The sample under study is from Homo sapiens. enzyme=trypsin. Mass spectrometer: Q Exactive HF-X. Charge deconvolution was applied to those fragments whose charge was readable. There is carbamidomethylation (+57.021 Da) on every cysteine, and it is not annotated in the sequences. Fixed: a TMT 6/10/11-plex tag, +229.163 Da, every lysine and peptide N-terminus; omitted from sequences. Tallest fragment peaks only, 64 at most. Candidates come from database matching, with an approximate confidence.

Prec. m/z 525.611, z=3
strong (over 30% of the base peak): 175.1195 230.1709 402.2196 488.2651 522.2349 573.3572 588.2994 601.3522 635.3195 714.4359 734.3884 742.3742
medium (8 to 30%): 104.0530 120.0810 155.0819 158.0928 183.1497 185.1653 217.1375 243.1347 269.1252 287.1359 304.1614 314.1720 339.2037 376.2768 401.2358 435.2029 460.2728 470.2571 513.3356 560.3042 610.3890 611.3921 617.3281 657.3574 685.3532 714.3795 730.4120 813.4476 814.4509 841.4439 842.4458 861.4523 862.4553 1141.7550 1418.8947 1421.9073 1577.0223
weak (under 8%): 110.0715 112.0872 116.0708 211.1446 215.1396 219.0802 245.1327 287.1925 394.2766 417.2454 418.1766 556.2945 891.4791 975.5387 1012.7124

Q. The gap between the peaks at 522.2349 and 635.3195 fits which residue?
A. Delta = 113.0846; match: leucine or isoleucine (L/I) (residue mass 113.0841).

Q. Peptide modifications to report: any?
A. The answer is no.

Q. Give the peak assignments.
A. y1 +R = 175.1195; y2 +E = 304.1614; y3 +M = 435.2029; y4 +S = 522.2349; y5 +L = 635.3195; y6 +V = 734.3884; b1 +G = 287.1925; b2 +D = 402.2196; b3 +W = 588.2994; b4 +P = 685.3532; b5 +G = 742.3742; b6 +V = 841.4439; y1-NH3 = 158.0928; y2-NH3 = 287.1359; y3-NH3 = 418.1766; a3 = 560.3042; a4 = 657.3574; a5 = 714.3795; a6 = 813.4476; internal-PG = 155.0819; internal-SM = 219.0802; immonium M = 104.0530; immonium R-NH3 = 112.0872; intact tag = 230.1709

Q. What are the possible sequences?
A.
* GDWPGVVLSMER: secure